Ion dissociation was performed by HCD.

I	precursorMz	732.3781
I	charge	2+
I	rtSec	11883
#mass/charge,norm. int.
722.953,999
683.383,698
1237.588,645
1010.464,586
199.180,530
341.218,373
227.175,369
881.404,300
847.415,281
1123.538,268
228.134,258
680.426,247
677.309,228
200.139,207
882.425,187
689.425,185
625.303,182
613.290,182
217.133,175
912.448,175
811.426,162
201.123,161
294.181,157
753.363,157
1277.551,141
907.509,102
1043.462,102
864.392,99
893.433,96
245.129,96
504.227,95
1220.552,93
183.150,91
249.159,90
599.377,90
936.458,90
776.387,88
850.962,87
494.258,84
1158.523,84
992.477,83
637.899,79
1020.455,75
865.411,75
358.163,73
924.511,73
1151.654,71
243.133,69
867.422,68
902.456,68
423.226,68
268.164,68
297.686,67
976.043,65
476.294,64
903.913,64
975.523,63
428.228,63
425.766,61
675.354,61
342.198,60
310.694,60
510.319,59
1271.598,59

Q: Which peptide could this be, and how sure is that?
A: ILNLEQQMAEFK
Posterior probability: 99%

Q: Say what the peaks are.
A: 294.181 -> y2, 423.226 -> y3, 494.258 -> y4, 625.303 -> y5, 753.363 -> y6, 881.404 -> y7, 1010.464 -> y8, 1123.538 -> y9, 1237.588 -> y10, 227.175 -> b2, 341.218 -> b3, 864.392 -> y7-NH3, 1220.552 -> y10-NH3, 199.180 -> a2